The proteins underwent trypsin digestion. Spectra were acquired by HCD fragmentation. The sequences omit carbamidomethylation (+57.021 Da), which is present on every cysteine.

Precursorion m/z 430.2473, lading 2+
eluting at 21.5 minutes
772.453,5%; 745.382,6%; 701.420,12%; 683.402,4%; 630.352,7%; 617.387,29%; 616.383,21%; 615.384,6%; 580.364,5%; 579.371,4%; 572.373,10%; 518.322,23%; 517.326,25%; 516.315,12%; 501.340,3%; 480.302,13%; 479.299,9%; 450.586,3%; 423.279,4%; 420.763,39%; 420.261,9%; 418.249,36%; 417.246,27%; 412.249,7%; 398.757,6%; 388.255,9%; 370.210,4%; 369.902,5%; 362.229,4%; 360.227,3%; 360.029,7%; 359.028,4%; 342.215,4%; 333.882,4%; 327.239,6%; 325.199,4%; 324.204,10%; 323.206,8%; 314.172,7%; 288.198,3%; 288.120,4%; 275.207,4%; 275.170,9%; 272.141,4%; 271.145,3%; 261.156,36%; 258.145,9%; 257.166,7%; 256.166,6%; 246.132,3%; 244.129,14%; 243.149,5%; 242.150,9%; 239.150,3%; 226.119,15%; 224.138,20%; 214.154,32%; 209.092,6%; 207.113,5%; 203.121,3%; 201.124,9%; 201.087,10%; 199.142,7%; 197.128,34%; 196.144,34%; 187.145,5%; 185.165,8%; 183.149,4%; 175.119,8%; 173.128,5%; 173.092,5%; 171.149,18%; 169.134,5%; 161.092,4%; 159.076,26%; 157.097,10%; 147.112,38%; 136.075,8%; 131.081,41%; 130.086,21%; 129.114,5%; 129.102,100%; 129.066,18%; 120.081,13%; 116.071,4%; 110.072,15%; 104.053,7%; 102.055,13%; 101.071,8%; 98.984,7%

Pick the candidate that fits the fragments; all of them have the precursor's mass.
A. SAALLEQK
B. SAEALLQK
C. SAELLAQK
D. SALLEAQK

B
Matching b and y ions: 5 for A, 9 for B, 7 for C and 5 for D.

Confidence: 99%
Labelled peaks: 101.071: Imm-Q | 102.055: Imm-E | 129.102: y1-H2O | 130.086: y1-NH3 | 131.081: a2 | 147.112: y1 | 159.076: b2 | 258.145: y2-NH3 | 275.170: y2 | 288.120: b3 | 388.255: y3 | 501.340: y4 | 572.373: y5 | 683.402: y6-H2O | 701.420: y6 | 772.453: y7